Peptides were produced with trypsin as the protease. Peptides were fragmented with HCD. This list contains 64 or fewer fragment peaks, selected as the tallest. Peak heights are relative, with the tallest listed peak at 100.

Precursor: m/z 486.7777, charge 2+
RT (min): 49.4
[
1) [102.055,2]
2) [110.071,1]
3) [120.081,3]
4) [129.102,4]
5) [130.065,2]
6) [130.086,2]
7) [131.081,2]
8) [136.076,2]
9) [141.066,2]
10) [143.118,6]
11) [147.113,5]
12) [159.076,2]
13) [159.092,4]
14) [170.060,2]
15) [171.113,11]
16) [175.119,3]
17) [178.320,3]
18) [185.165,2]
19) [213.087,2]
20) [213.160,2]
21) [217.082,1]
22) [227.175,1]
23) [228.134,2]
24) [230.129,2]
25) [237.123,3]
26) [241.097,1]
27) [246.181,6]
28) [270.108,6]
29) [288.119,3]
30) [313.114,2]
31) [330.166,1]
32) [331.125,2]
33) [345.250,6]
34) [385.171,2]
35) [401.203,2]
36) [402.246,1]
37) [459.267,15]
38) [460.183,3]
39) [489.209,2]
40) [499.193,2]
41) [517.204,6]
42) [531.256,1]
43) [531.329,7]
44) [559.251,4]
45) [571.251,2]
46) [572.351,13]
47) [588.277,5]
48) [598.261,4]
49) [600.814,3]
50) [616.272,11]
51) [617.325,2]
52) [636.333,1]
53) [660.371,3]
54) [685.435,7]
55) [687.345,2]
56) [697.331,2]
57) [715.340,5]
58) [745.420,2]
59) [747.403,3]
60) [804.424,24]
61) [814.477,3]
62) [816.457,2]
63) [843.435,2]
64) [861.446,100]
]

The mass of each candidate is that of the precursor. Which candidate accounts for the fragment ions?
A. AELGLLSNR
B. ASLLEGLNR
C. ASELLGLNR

Option C. Matched ions (b and y): 1 for A, 5 for B and 9 for C.

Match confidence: very high
Marked peaks: 175.119 is y1 | 402.246 is y3 | 459.267 is y4 | 572.351 is y5 | 685.435 is y6 | 814.477 is y7 | 159.076 is b2 | 288.119 is b3 | 401.203 is b4 | 141.066 is b2-H2O | 270.108 is b3-H2O | 131.081 is a2 | 102.055 is imm(E)
Looks chimeric with: IGGSEWVVK (2+), giving 147.113 is y1 | 171.113 is b2 | 228.134 is b3 | 246.181 is y2 | 345.250 is y3 | 531.329 is y4 | 660.371 is y5 | 747.403 is y6 | 804.424 is y7 | 861.446 is y8